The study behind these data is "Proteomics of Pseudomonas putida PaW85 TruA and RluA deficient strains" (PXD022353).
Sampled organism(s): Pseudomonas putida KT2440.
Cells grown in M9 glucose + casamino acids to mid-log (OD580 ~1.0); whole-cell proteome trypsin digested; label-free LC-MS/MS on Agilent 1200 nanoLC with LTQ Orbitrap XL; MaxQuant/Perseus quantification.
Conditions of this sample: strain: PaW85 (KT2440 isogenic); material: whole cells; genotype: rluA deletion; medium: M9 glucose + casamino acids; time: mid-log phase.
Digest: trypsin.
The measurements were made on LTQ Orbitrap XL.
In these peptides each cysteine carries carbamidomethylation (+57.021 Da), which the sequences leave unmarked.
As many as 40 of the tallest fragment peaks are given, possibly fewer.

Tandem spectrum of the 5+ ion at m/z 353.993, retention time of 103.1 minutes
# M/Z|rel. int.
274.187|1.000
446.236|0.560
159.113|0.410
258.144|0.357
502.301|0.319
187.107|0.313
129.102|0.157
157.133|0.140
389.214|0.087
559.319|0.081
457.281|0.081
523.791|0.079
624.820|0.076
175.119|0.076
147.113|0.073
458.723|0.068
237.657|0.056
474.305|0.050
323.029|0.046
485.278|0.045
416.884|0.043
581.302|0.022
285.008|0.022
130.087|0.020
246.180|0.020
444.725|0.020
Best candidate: SVAIFSDADRHALHVK
How sure: probable
Modified residues: none
Monoisotopic mass: 1764.9271 Da
Explained intensity: 37%
Protein's organism: Pseudomonas putida
Order not shown by the fragments: S1-V2, I4-F5, A8-H14
Assigned peaks:
159.113  a2
258.144  b3
187.107  b2
129.102  y1-H2O
523.791  y9++
624.820  y11++
147.113  y1
416.884  y11+++
581.302  y10++
130.087  y1-NH3
246.180  y2
Further peaks fit a co-eluting peptide: KYPIIGDVR (3+), giving y1 175.119, y2 274.187, b3 389.214, y4 446.236, b4 502.301, y5 559.319